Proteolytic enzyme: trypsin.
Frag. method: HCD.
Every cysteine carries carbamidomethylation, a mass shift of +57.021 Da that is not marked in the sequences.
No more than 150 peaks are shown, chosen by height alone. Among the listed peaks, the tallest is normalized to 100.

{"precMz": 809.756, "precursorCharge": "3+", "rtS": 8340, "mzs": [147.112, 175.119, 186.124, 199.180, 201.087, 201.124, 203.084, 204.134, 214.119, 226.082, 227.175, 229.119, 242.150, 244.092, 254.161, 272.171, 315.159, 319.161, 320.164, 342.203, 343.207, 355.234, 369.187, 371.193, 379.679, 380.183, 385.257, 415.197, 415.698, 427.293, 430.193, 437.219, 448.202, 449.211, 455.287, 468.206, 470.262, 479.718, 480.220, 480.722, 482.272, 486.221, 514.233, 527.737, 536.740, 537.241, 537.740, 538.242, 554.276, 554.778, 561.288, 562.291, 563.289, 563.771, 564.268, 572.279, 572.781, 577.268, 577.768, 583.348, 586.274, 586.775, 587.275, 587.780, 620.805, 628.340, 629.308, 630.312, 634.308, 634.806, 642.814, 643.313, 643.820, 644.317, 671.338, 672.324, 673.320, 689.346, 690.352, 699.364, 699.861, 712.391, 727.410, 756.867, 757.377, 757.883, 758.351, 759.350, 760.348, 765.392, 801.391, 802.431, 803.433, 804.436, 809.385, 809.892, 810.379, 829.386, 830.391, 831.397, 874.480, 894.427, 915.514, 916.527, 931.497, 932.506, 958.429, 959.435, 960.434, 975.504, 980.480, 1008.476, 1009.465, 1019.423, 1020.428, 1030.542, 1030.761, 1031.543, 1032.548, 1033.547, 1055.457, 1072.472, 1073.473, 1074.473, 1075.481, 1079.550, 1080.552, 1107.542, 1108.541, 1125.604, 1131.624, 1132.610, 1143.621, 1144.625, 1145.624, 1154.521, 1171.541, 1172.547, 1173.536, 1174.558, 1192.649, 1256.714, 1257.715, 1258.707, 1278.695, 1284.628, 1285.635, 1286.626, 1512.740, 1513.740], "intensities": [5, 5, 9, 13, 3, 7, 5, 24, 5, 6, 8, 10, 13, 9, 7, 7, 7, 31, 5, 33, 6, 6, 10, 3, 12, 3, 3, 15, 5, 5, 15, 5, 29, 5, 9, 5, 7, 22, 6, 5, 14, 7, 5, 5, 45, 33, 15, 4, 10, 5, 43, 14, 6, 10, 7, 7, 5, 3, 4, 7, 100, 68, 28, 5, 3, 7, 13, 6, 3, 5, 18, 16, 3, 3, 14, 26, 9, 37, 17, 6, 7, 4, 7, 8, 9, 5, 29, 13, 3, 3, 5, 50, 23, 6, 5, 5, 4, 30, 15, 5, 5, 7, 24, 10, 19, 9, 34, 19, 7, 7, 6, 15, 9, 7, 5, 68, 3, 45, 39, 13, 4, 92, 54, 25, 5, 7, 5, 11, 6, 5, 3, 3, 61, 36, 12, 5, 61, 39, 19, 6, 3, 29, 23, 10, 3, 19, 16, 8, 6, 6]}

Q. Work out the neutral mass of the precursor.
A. 2426.246 Da; that is (m/z − 1.00728) times 3.

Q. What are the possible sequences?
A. {"RPDIM[+15.9949]EAENVLLDLIQLEDGK": 0.99}

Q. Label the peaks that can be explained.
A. 147.112 -> y1, 186.124 -> y2-H2O, 199.180 -> internal LL-CO, 201.087 -> internal EA, 201.124 -> internal DI-CO, 204.134 -> y2, 214.119 -> internal NV, 226.082 -> internal EN-H2O, 227.175 -> internal LL, 229.119 -> internal DI, 242.150 -> internal IQ, 244.092 -> internal EN, 254.161 -> b2, 315.159 -> b5++, 319.161 -> y3, 320.164 -> y3 M+1, 342.203 -> internal LLD, 343.207 -> internal LLD M+1, 355.234 -> internal LIQ, 369.187 -> b3, 371.193 -> internal QLE, 379.679 -> b6++, 380.183 -> b6++ M+1, 415.197 -> b7++, 415.698 -> b7++ M+1, 430.193 -> y4-H2O, 448.202 -> y4, 455.287 -> internal LLDL, 470.262 -> internal DLIQ, 479.718 -> b8++, 480.220 -> b8++ M+1, 480.722 -> b8++ M+2, 482.272 -> b4, 486.221 -> internal QLED, 527.737 -> b9-H2O++, 536.740 -> b9++, 537.241 -> b9++ M+1, 537.740 -> b9++ M+2, 538.242 -> b9++ M+3, 561.288 -> y5, 562.291 -> y5 M+1, 563.289 -> y5 M+2, 577.268 -> b10-H2O++, 586.274 -> b10++, 586.775 -> b10++ M+1, 587.275 -> b10++ M+2, 587.780 -> b10++ M+3, 629.308 -> b5, 630.312 -> b5 M+1, 634.308 -> b11-NH3++, 642.814 -> b11++, 643.313 -> b11++ M+1, 643.820 -> b11++ M+2, 644.317 -> b11++ M+3, 671.338 -> y6-H2O, 672.324 -> y6-NH3, 689.346 -> y6, 690.352 -> y6 M+1, 699.364 -> b12++, 699.861 -> b12++ M+1, 756.867 -> b13++, 758.351 -> b6, 759.350 -> b6 M+1, 760.348 -> b6 M+2, 765.392 -> b7-CH4SO, 801.391 -> a7, 802.431 -> y7, 803.433 -> y7 M+1, 804.436 -> y7 M+2, 829.386 -> b7, 830.391 -> b7 M+1, 831.397 -> b7 M+2, 894.427 -> b8-CH4SO, 915.514 -> y8, 958.429 -> b8, 959.435 -> b8 M+1, 960.434 -> b8 M+2, 1008.476 -> b9-CH4SO, 1030.542 -> y9, 1031.543 -> y9 M+1, 1032.548 -> y9 M+2, 1033.547 -> y9 M+3, 1072.472 -> b9, 1073.473 -> b9 M+1, 1074.473 -> b9 M+2, 1075.481 -> b9 M+3, 1107.542 -> b10-CH4SO, 1108.541 -> b10-CH4SO M+1, 1143.621 -> y10, 1144.625 -> y10 M+1, 1145.624 -> y10 M+2, 1154.521 -> b10-NH3, 1171.541 -> b10, 1172.547 -> b10 M+1, 1256.714 -> y11, 1257.715 -> y11 M+1, 1284.628 -> b11, 1285.635 -> b11 M+1, 1512.740 -> b13, 1513.740 -> b13 M+1

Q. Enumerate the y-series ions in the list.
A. y1, y2, y3, y4, y5, y6, y7, y8, y9, y10 and y11.